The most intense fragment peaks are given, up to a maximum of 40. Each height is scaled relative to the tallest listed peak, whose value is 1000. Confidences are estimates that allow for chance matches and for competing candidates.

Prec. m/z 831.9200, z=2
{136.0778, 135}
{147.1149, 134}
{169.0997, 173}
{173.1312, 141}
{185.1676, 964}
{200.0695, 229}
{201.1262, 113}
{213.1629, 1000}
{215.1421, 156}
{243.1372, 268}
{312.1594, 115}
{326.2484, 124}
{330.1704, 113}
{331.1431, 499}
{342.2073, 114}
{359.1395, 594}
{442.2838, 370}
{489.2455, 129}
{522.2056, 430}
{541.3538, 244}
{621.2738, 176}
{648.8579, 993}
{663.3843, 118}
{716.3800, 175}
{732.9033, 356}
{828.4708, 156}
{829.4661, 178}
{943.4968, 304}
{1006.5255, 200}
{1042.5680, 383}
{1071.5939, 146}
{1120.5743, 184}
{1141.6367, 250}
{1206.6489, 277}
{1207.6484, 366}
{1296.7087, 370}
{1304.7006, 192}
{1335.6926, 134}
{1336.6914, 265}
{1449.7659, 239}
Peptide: (+57.02)-DWYVVDATDVPLGR
Certainty: 70%
Could also be: another sequence or form [30%]
Annotation: 359.14 (b2), 331.14 (a2), 522.21 (b3), 1042.57 (y10), 442.28 (y4), 943.50 (y9), 1141.64 (y11), 541.35 (y5), 1304.70 (y12), 621.27 (b4), 828.47 (y8), 136.08 (imm. Y), 312.16 (int(DVP))

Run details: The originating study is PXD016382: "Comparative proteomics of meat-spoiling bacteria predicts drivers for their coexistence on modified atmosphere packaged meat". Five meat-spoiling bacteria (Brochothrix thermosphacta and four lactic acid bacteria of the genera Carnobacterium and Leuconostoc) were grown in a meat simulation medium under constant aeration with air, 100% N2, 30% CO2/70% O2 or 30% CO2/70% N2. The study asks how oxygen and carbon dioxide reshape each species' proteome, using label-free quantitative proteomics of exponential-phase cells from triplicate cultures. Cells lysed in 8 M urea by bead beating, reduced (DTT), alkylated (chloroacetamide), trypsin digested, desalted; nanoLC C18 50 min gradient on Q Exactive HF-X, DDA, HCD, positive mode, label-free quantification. Recorded for this sample: material: bacterial cells; medium: meat simulation medium; time: exponential growth phase. The protease here was trypsin. For these measurements the instrument was Q Exactive HF-X and fragmentation was done by HCD.